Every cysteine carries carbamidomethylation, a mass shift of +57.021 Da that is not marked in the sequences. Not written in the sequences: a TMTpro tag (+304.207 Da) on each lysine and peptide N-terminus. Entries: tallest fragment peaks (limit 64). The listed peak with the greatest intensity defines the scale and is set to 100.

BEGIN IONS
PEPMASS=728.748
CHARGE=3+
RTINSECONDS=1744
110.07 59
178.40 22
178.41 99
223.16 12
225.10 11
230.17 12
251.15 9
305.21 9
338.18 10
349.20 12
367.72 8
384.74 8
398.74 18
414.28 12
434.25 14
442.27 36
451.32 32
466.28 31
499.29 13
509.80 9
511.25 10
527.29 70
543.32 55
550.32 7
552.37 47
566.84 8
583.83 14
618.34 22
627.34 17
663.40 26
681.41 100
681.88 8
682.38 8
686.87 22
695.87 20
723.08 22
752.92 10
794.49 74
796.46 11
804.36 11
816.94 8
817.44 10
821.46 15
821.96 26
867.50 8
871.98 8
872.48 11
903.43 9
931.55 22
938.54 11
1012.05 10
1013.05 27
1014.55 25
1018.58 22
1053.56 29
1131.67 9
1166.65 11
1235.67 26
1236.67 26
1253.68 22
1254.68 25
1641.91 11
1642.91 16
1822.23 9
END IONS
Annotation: 451.32 is y1 +K, 552.37 is y2 +T, 681.41 is y3 +E, 794.49 is y4 +I, 931.55 is y5 +H, 466.28 is y5++, 1018.58 is y6 +S, 509.80 is y6++, 1131.67 is y7 +L, 1641.91 is y13, 821.46 is y13++, 871.98 is y14++ +T, 442.27 is b1 +H, 543.32 is b2 +T, 349.20 is b4++ +PG, 796.46 is b5 +V, 398.74 is b5++, 867.50 is b6 +A, 434.25 is b6++, 938.54 is b7 +A, 1053.56 is b8 +D, 527.29 is b8++, 1166.65 is b9 +L, 583.83 is b9++, 1253.68 is b10 +S, 627.34 is b10++, 695.87 is b11++ +H, 816.94 is b13++ +IE, 663.40 is y3-H2O, 1235.67 is b10-H2O, 618.34 is b10-H2O++, 686.87 is b11-H2O++, 414.28 is a1, 723.08 is prec-NH3+++, 223.16 is internal HI-CO, 225.10 is internal SH, 251.15 is internal HI, 338.18 is internal LSH, 511.25 is internal PGVAAD, 110.07 is imm H, 305.21 is intact tag, 817.44 is b13++ M+1, 821.96 is y13++ M+1, 872.48 is y14++ M+1, 1236.67 is b10-H2O M+1, 1254.68 is b10 M+1, 1642.91 is y13 M+1
Peptide call: HTPGVAADLSHIETK
Confidence: 0.99
PTMs: only the fixed ones
Formula: C84[13C]14H160N22[15N]4O29
Monoisotopic mass: 2183.2196 Da
Share of listed intensity explained: 79%
Protein: Malate dehydrogenase, mitochondrial (MDH2, P40926)
Protein's organism: Homo sapiens
Precursor neutral mass: 2183.222 Da
Stretches of unproven order: P3-G4

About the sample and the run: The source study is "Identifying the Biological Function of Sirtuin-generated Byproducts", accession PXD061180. Material from Homo sapiens was analysed. Sample details: strain: HCT116; material: cell lysate; extract: soluble fraction after 48-58 °C heat gradient; multiplexed treatments: water control, O-acetyl-ADP-ribose, ADP-ribose, nicotinamide, NAD, AMP (1 mM each). Digest: trypsin. Mass spectrometer Orbitrap Fusion Lumos, fragmentation HCD.